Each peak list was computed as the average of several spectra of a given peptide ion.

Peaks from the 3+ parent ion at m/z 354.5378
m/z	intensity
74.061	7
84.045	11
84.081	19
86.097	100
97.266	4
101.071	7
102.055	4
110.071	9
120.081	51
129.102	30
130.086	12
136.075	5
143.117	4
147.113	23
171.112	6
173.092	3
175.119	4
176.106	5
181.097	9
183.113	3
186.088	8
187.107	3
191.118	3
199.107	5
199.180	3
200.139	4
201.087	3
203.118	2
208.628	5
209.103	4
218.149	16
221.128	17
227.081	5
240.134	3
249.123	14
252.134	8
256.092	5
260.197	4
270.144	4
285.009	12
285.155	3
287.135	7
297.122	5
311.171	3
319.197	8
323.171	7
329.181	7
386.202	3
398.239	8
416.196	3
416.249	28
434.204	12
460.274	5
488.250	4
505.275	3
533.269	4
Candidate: FTGQVLPTAK
Match probability: 99%
Not ruled out: none found
Molecular formula: C49H80N12O14
Theoretical neutral mass: 1060.5917 Da
Share of listed intensity explained: 79%
Protein match: 3-hydroxydecanoyl-[acyl-carrier-protein] dehydratase (fabA, P0A6Q3)
Protein positions: 114-123
Protein's organism: Escherichia coli
Order not shown by the fragments: F1-T2, G3-Q4
Ion assignments:
- y1^2, 74.061
- imm Q-17, 84.045
- imm K-17, 84.081
- imm L/I, 86.097
- imm Q, 101.071
- imm F, 120.081
- y1-18, 129.102
- y1-17, 130.086
- y1, 147.113
- internal-PT-28, 171.112
- internal-TA, 173.092
- internal-PT-18, 181.097
- internal-GQ, 186.088
- internal-PT, 199.107
- y2-18, 200.139
- y4^2, 208.628
- y2, 218.149
- a2, 221.128
- b2, 249.123
- internal-PTA-18, 252.134
- internal-PTA, 270.144
- internal-GQV, 285.155
- internal-TGQ, 287.135
- y3, 319.197
- internal-TGQV, 386.202
- y4-18, 398.239
- b4-18, 416.196
- y4, 416.249
- b4, 434.204
- a5, 505.275
- b5, 533.269

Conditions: Sample origin: Escherichia coli. The technique used to fragment the peptides was HCD.